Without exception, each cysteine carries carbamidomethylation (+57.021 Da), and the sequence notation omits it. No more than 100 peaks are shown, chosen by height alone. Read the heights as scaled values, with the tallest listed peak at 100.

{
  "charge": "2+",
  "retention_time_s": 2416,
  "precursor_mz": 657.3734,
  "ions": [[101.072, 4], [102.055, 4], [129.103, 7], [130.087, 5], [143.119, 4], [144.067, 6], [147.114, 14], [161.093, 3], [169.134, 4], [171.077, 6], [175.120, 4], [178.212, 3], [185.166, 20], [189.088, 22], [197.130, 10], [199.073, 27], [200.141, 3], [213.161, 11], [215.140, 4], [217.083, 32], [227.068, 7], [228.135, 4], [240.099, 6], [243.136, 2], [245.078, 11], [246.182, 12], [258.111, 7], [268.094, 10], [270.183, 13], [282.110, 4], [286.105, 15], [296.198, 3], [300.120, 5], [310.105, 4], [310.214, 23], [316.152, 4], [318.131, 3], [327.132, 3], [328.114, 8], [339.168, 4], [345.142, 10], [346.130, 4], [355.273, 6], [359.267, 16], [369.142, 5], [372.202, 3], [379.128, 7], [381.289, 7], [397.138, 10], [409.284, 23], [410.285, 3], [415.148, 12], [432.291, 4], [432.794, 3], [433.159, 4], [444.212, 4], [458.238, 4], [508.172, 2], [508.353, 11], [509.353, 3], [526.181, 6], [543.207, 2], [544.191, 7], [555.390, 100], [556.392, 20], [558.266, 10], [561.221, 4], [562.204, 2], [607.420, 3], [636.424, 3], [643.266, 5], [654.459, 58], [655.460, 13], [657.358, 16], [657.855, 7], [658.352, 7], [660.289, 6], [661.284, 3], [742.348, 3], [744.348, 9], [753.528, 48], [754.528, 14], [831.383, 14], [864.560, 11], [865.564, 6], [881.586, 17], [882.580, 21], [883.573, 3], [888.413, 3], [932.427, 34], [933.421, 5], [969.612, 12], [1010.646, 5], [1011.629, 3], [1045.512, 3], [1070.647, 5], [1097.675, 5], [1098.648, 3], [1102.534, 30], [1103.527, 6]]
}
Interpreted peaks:
* 147.114 = y1 +K
* 246.182 = y2 +V
* 359.267 = y3 +L
* 555.390 = y5 +PV
* 654.459 = y6 +V
* 753.528 = y7 +V
* 881.586 = y8 +Q
* 217.083 = b2 +DT
* 433.159 = b4 +SE
* 561.221 = b5 +Q
* 660.289 = b6 +V
* 129.103 = y1-18
* 130.087 = y1-17
* 864.560 = y8-17
* 199.073 = b2-18
* 286.105 = b3-18
* 415.148 = b4-18
* 543.207 = b5-18
* 544.191 = b5-17
* 643.266 = b6-17
* 189.088 = a2
* 169.134 = internal VP-28
* 185.166 = internal VL-28
* 197.130 = internal VP
* 200.141 = internal QV-28
* 213.161 = internal VL
* 228.135 = internal QV
* 240.099 = internal EQ-18
* 258.111 = internal EQ
* 296.198 = internal VVP
* 300.120 = internal TSE-18
* 310.214 = internal PVL
* 318.131 = internal TSE
* 327.132 = internal SEQ-18
* 345.142 = internal SEQ
* 409.284 = internal VPVL
* 444.212 = internal SEQV
* 101.072 = immonium Q
* 102.055 = immonium E
* 410.285 = internal VPVL iso1
* 556.392 = y5 iso1
* 655.460 = y6 iso1
* 661.284 = b6 iso1
* 754.528 = y7 iso1
* 865.564 = y8-17 iso1
Ranked matches:
* DTSEQVVPVLVK | 99%
Calculated monoisotopic mass: 1312.7238 Da
Matched intensity: 62%
Backbone bonds with an ion: 8 of 11
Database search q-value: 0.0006
Termini: one end was not made by the enzyme

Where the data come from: The measurements used Orbitrap Fusion ETD as the mass spectrometer and HCD for fragmentation. The peptides are synthetic standards.